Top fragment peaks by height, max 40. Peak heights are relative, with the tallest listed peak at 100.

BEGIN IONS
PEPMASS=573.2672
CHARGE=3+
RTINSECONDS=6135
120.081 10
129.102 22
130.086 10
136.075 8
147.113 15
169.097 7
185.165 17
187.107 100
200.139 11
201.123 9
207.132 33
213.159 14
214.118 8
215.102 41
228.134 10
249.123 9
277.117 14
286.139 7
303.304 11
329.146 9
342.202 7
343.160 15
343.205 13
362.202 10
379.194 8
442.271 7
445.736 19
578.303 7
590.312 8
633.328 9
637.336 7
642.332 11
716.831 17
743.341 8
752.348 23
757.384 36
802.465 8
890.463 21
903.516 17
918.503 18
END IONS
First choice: DVAC[+45.9877]GAN[+0.9840]HTLVLDSQK
P(correct): 95%
Modifications: methylthio (MMTS) blocking on C4 and deamidation on N7
Molecular formula: C70H116N20O26S2
Calculated mass: 1716.7811 Da
Error: -0.8 ppm
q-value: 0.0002
Source protein: Protein RCC2 (Rcc2, Q8BK67)
Stretches of unproven order: D1-V2, G5-A6, N7-H8, L10-V11, L12-D13, S14-Q15
Interpreted peaks:
129.102,y1-H2O+
130.086,y1-NH3+
147.113,y1+
185.165,internal LV-CO
187.107,a2+
213.159,internal LV
215.102,b2+
286.139,b3+
362.202,y3+
578.303,y10++
590.312,y5+
633.328,y12-H2O++
642.332,y12++
716.831,y13++
743.341,y14-H2O++
752.348,y14++
802.465,y7+
903.516,y8+

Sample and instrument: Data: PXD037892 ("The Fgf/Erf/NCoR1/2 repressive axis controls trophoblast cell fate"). The sample is from Mus musculus. The study asks how Fgf/Erk signalling inhibition in mouse trophoblast stem cells turns the repressor Erf into a partner of the NCoR1/2 co-repressor complex to drive differentiation. Flag-tagged Erf or Tbl1x was pulled down from nuclear extracts of PD0325901-treated cells and interactors were identified by mass spectrometry. These two runs are Tbl1x-3xFlag pull-downs after PD treatment. Sample details: strain: TSGFP trophoblast stem cell line; material: trophoblast stem cells; genotype: Tbl1x-3xFlag overexpression; treatment: PD0325901; dose: 3 µM; extract: anti-FLAG co-immunoprecipitation of nuclear extract, on-bead digest; method: Q Exactive HF. The protease here was trypsin. MS/MS fragmentation: HCD.